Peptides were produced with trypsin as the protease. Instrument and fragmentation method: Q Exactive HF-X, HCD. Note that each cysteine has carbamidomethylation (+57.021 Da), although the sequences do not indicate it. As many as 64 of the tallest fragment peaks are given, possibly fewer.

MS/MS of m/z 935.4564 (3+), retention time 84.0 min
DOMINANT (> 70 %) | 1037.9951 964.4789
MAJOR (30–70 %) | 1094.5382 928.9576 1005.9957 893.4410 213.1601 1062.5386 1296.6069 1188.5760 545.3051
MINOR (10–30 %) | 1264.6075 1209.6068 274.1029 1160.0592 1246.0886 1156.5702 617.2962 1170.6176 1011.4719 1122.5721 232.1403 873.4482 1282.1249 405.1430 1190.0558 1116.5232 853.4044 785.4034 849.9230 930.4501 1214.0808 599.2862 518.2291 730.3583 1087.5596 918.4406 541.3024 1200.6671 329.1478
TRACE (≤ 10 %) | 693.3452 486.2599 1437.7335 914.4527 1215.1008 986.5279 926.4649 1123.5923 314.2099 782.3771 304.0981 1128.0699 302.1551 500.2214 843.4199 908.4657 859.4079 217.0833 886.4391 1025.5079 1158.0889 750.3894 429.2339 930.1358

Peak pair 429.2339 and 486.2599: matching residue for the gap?
They sit 57.0260 apart, and that matches glycine (G) (residue mass 57.0215).

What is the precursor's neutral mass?
2803.347 Da = 3 × (m/z − 1.00728).

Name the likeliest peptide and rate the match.
LVTDGMIM[Oxidation]AASEALAASNRPEDLAEGR
Match confidence: 99%
Other possibilities: -

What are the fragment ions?
mz,ion
213.1601,b2
217.0833,TD internal
232.1403,y2
274.1029,TDG internal
302.1551,GMI internal
304.0981,DGM internal
314.2099,b3
405.1430,TDGM internal
429.2339,b4
486.2599,b5
545.3051,y5
599.2862,b6-H2O
617.2962,b6
693.3452,y13^2
785.4034,y15^2
849.9230,y16^2
859.4079,b8-H2O
893.4410,y17^2
928.9576,y18^2
930.4501,b9-H2O
964.4789,y19^2
1005.9957,y20-CH4SO^2
1025.5079,y9-NH3
1037.9951,y20^2
1062.5386,y21-CH4SO^2
1094.5382,y21^2
1156.5702,y10
1160.0592,y22^2
1188.5760,y23^2
1214.0808,b24-NH3^2
1246.0886,y24^2
1264.6075,y25-CH4SO^2
1296.6069,y25^2

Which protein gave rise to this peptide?
Malic enzyme NAD-binding domain-containing protein (Esi_0061_0053, D8LQY2), residues 106 to 132.

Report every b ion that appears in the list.
b2, b3, b4, b5 and b6.

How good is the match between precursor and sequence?
theoretical_mz=935.4566; error=-0.2 ppm.